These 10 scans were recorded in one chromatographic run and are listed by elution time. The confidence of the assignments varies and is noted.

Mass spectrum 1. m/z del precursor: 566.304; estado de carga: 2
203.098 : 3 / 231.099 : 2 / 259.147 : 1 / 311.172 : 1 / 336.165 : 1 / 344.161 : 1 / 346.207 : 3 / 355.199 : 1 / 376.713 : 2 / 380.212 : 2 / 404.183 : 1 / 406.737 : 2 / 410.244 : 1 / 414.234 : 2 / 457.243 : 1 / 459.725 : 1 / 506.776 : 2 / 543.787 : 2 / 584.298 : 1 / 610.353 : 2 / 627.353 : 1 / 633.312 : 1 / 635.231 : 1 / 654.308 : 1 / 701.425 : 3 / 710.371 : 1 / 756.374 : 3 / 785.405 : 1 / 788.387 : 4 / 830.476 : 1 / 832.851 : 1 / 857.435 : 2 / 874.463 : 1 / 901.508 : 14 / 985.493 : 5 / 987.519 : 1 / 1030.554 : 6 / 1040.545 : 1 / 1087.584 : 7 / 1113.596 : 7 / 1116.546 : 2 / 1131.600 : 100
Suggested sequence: TEAEK(cam)AVAQK [fair, 70%]
Neutral mass: 1130.593 Da
Peak identities: 231.10 is b2 | 346.21 is y3 | 406.74 is y7-H2O²⁺ | 457.24 is AEK(cam)A internal | 506.78 is y9-H2O²⁺ | 701.43 is y6 | 830.48 is y7 | 857.44 is b8 | 901.51 is y8 | 985.49 is b9 | 1030.55 is y9 | 1131.60 is precursor

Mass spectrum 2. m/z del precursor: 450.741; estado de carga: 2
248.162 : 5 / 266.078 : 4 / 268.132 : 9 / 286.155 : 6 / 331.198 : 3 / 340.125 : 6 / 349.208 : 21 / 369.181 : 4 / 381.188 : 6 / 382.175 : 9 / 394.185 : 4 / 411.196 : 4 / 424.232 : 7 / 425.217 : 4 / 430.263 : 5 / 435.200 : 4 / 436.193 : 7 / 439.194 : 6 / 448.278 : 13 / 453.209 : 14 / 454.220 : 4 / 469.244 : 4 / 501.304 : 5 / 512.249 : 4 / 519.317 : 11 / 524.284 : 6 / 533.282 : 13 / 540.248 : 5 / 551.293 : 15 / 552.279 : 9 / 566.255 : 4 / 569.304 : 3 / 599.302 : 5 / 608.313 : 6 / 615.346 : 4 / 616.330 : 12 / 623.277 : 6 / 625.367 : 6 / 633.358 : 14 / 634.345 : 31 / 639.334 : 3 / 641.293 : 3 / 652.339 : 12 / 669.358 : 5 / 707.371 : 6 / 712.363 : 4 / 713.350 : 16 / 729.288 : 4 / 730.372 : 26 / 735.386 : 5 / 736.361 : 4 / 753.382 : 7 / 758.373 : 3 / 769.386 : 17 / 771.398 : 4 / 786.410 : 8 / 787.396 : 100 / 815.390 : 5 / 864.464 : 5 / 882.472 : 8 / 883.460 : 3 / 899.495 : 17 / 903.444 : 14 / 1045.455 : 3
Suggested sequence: LGN(-nh3)NAVTTK [fair, 65%]; or LGNN(-nh3)AVTTK [speculative, 10%]
Neutral mass: 899.467 Da
Peak identities for the leading candidate: 248.16 is y2 | 268.13 is b3 | 331.20 is y3-H2O | 340.13 is GN(-nh3)NA internal | 349.21 is y3 | 382.18 is b4 | 425.22 is a5 | 430.26 is y4-H2O | 435.20 is b5-H2O | 448.28 is y4 | 453.21 is b5 | 501.30 is y5-H2O | 519.32 is y5 | 524.28 is a6 | 552.28 is b6 | 615.35 is y6-H2O | 616.33 is y6-NH3 | 633.36 is y6 | 712.36 is y7-H2O | 713.35 is y7-NH3 | 730.37 is y7 | 736.36 is b8-H2O | 769.39 is y8-H2O | 787.40 is y8

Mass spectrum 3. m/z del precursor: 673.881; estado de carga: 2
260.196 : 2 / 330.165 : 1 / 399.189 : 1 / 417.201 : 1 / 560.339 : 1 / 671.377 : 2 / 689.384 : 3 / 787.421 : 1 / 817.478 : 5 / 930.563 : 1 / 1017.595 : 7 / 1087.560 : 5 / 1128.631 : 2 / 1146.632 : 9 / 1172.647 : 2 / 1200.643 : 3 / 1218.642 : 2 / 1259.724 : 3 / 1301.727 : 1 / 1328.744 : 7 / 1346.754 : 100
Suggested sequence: SLESLKEK(cam)DLK [fair, 70%]
Neutral mass: 1345.747 Da
Peak identities: 260.20 is y2 | 330.17 is b3 | 399.19 is b4-H2O | 417.20 is b4 | 560.34 is y4 | 671.38 is y5-H2O | 689.38 is y5 | 787.42 is b7 | 817.48 is y6 | 930.56 is y7 | 1017.60 is y8 | 1087.56 is b9 | 1128.63 is y9-H2O | 1146.63 is y9 | 1172.65 is a10 | 1200.64 is b10 | 1259.72 is y10 | 1346.75 is precursor

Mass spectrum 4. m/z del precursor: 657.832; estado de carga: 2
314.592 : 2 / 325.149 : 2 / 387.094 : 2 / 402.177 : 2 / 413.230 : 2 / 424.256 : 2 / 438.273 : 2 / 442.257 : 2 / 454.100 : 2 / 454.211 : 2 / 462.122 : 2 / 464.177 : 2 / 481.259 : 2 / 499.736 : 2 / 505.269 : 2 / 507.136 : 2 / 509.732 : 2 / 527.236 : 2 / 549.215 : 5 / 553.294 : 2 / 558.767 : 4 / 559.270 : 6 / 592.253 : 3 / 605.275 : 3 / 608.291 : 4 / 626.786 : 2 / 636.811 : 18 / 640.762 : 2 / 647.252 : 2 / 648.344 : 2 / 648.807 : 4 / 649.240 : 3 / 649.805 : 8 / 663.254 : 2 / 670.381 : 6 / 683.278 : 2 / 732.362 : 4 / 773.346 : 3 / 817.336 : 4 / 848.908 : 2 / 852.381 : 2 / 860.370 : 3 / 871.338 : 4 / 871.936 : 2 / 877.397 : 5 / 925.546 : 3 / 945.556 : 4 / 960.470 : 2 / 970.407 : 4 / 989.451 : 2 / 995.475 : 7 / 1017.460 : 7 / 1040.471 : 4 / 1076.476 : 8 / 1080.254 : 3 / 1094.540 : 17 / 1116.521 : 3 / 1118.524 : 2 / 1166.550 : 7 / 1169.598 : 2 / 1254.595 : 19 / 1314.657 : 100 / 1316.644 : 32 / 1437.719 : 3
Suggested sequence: VVVDTPEDYKK with a sodium ion in place of a proton (+21.982 Da); the site is not settled [tentative, 40%]
Neutral mass: 1313.649 Da
Peak identities: 438.27 is y3 | 553.29 is y4 | 558.77 is y9²⁺ | 608.29 is y10²⁺ | 877.40 is b8 | 1017.46 is y8 | 1040.47 is b9 | 1116.52 is y9 | 1314.66 is precursor

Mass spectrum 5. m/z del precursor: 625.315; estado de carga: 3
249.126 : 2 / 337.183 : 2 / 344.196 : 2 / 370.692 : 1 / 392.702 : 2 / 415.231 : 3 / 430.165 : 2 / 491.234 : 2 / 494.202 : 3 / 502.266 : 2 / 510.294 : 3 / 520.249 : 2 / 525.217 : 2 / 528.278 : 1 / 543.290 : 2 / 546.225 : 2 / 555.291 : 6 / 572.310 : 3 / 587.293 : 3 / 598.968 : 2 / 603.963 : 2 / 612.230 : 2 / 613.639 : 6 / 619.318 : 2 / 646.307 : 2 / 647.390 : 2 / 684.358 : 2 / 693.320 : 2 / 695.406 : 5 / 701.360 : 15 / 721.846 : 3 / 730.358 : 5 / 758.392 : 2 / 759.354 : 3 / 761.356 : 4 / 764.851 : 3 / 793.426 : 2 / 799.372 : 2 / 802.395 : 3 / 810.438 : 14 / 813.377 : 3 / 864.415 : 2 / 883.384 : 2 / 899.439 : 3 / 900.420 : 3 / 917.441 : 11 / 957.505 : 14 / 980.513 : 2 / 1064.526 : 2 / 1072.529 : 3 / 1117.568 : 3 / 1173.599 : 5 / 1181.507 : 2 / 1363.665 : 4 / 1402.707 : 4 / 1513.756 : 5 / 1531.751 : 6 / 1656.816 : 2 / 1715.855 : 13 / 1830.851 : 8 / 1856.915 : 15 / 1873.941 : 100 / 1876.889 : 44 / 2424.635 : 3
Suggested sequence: GTK(cam)AGTQTDFDGKYSIK [fair, 70%]; or (cam)-GTKAGTQTDFDGKYSIK [speculative, 15%]
Neutral mass: 1872.923 Da
Peak identities for the leading candidate: 344.20 is b3 | 392.70 is b8-H2O²⁺ | 415.23 is b4 | 510.29 is y4 | 555.29 is b6-H2O | 587.29 is y10²⁺ | 619.32 is precursor-H2O³⁺ | 693.32 is y12-NH3²⁺ | 695.41 is y6 | 701.36 is b7 | 721.85 is y13-NH3²⁺ | 730.36 is y13²⁺ | 799.37 is b15-NH3²⁺ | 802.40 is b8 | 810.44 is y7 | 864.42 is b16²⁺ | 899.44 is b9-H2O | 900.42 is b9-NH3 | 917.44 is b9 | 957.51 is y8 | 1072.53 is y9 | 1173.60 is y10 | 1402.71 is y12 | 1715.86 is y15 | 1873.94 is precursor

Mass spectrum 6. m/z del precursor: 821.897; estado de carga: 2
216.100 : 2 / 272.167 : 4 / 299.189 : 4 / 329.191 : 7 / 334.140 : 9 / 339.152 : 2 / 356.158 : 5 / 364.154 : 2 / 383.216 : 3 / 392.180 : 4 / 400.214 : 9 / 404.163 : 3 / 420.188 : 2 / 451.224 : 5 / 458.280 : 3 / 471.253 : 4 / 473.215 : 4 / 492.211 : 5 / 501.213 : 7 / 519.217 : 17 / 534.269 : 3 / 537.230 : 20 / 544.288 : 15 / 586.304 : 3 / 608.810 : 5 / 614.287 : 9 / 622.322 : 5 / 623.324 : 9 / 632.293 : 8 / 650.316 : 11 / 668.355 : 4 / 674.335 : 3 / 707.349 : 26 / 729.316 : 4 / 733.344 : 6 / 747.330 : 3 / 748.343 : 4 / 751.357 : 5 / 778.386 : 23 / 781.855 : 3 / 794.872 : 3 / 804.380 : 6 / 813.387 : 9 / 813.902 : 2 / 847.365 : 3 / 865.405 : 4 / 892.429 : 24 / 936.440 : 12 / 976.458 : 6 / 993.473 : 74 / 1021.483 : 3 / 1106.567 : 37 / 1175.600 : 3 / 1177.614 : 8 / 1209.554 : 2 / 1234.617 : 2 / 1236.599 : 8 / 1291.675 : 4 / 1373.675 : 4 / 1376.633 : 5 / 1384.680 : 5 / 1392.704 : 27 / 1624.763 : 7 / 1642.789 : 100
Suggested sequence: YSTGGAITNAYTNGPR [firm, 99%]
Explained intensity: 74%
Cleavages seen: 11 of 15
Neutral mass: 1641.779 Da
Peak identities: 216.10 is TN internal | 272.17 is y2 | 329.19 is y3 | 334.14 is b3-H2O | 519.22 is b6-H2O | 537.23 is b6 | 544.29 is y5 | 608.81 is y12-H2O²⁺ | 622.32 is a7 | 632.29 is b7-H2O | 650.32 is b7 | 707.35 is y6 | 733.34 is b8-H2O | 751.36 is b8 | 778.39 is y7 | 813.39 is precursor-NH3²⁺ | 865.41 is b9 | 892.43 is y8 | 936.44 is b10 | 976.46 is y9-NH3 | 993.47 is y9 | 1106.57 is y10 | 1177.61 is y11 | 1234.62 is y12 | 1392.70 is y14 | 1642.79 is precursor

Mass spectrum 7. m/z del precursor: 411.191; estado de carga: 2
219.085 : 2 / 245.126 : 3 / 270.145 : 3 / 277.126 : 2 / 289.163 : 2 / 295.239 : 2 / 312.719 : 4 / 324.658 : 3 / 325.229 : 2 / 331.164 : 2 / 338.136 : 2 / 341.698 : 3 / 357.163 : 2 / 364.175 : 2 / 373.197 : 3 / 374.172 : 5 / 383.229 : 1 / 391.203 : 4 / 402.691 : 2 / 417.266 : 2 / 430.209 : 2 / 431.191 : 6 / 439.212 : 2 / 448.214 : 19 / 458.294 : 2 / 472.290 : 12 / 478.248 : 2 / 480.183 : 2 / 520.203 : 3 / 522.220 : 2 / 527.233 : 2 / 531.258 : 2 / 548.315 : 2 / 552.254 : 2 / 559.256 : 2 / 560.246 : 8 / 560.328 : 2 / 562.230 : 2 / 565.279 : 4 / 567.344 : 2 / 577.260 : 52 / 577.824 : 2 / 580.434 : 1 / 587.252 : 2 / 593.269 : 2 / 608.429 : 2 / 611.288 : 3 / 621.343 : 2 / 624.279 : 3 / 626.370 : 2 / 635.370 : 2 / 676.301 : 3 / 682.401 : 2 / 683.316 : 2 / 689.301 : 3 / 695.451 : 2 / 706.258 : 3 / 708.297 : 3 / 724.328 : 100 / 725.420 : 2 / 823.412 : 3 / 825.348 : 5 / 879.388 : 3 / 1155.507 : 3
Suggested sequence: PFEGESR [firm, 98%]
Explained intensity: 59%
Cleavages seen: 5 of 6
Neutral mass: 820.367 Da
Peak identities: 245.13 is b2 | 374.17 is b3 | 430.21 is y4-H2O | 431.19 is b4 | 448.21 is y4 | 559.26 is y5-H2O | 560.25 is b5 | 577.26 is y5 | 724.33 is y6

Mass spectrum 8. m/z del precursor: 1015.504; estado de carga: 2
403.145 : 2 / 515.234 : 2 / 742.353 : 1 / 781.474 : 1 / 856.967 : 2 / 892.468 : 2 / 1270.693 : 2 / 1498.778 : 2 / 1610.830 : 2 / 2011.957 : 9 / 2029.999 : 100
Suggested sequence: C(cam)SATIGAVSNSDHQLVVSGK [tentative, 60%]
Neutral mass: 2028.993 Da
Peak identities: 515.23 is b5-H2O | 742.35 is b8-H2O | 1610.83 is y16 | 2030.00 is precursor

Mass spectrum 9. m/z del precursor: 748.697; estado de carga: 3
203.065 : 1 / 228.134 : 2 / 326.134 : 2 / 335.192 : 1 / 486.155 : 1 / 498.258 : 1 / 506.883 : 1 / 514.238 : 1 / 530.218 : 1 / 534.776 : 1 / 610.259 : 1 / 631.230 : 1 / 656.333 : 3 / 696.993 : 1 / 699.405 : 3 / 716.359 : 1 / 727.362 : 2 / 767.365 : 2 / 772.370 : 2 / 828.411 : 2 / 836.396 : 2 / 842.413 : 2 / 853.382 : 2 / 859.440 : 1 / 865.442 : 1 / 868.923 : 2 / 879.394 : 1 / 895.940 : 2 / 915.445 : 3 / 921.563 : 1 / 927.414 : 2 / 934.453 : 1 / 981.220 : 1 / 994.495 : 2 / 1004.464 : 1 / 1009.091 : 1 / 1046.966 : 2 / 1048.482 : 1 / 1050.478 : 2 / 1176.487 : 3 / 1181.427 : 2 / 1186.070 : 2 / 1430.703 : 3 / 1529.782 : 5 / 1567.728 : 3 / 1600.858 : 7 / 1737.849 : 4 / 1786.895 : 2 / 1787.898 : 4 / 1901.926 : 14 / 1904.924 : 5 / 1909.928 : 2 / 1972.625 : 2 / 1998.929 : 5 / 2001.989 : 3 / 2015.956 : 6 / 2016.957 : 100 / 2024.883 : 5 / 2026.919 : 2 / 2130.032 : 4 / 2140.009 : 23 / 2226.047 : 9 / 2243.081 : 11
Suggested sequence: NIN(deam)DGEAVRVPYSTATGYTSK [fair, 75%]; or NINDGEAVRVPYSTATGYTSK at M+1 [speculative, 20%]
Neutral mass: 2243.069 Da
Peak identities for the leading candidate: 228.13 is b2 | 326.13 is b3-NH3 | 335.19 is y3 | 498.26 is y4 | 656.33 is y6 | 727.36 is y7 | 828.41 is y8 | 836.40 is b16-H2O²⁺ | 865.44 is y16²⁺ | 915.45 is y9 | 1529.78 is y14 | 1600.86 is y15 | 1786.90 is y17 | 1787.90 is y17 isotope | 1901.93 is y18 | 1998.93 is y19-H2O | 2016.96 is y19 | 2130.03 is y20

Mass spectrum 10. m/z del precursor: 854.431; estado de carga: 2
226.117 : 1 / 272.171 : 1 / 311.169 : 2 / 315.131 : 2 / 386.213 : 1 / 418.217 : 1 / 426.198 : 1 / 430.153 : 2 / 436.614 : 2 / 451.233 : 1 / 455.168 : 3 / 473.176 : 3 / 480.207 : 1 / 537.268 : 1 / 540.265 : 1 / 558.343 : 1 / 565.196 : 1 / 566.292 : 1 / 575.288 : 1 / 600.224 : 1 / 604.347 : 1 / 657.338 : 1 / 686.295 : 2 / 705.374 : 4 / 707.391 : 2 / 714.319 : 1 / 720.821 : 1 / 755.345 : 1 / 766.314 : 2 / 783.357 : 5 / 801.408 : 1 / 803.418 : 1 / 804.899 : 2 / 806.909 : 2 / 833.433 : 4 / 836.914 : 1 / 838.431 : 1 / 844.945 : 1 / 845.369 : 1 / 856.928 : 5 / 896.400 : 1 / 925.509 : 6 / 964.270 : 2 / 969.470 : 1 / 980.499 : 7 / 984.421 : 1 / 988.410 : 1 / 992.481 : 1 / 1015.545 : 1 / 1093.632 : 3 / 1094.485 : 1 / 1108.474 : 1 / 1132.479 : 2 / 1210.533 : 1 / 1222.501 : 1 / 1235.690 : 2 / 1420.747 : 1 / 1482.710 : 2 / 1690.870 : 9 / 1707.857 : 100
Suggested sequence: PQSC(cam)PNVPSEILNPR [tentative, 55%]
Neutral mass: 1706.847 Da
Peak identities: 226.12 is b2 | 272.17 is y2 | 386.21 is y3 | 455.17 is b4-H2O | 473.18 is b4 | 755.35 is a7 | 766.31 is b7-NH3 | 783.36 is b7 | 925.51 is y8 | 1235.69 is y11 | 1482.71 is y13

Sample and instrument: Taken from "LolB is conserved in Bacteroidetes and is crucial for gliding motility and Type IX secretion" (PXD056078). The sample originates from Flavobacterium johnsoniae. Outer membrane fractions of Flavobacterium johnsoniae wild type and lolA1 or lolB1 deletion strains grown in rich CYE medium were compared by label-free proteomics. The aim was to see which outer membrane proteins and lipoproteins, especially gliding and Type IX secretion components, depend on LolA1 and LolB1. Cleaved with trypsin. MS used: timsTOF Pro.